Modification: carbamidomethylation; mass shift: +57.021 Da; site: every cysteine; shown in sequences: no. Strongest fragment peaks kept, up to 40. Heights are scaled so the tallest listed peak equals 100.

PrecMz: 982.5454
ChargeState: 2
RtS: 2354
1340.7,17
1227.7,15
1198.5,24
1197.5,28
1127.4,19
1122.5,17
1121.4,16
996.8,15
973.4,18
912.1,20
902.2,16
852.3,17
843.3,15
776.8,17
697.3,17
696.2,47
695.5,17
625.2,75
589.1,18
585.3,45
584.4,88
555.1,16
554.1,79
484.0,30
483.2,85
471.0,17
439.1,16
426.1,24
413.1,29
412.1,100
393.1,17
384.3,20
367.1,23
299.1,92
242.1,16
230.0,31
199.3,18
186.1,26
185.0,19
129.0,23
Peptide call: (+42.01)-AANIAAAAAAAQEVDPVLKK
Probability: 90%
Runners-up: none found
Calculated mass: 1963.0738 Da; Precursor mass error: +1.2 ppm; Explained intensity: 67%; Cleavages seen: 9 of 19; Taxon: Drosophila melanogaster; Observed mass: 1963.076 Da; Order taken from the database: A1-A2, A10-D15, P16-K20
Fragment matches: 129.0 [y1-H2O+], 185.0 [b2+], 299.1 [b3+], 412.1 [b4+], 413.1 [b4+ 13C], 483.2 [b5+], 484.0 [b5+ 13C], 554.1 [b6+], 555.1 [b6+ 13C], 584.4 [y5+], 585.3 [y5+ 13C], 625.2 [b7+], 696.2 [b8+], 697.3 [b8+ 13C], 776.8 [y16++], 973.4 [prec-H2O++], 1197.5 [y11+], 1198.5 [y11+ 13C]

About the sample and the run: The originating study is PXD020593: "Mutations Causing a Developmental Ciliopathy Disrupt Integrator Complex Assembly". The study covers Drosophila melanogaster and Homo sapiens. Sample conditions: strain: S2. Cleaved with trypsin. Spectra from Orbitrap Fusion. Low-resolution MS/MS; allow 0.5 m/z on fragment masses.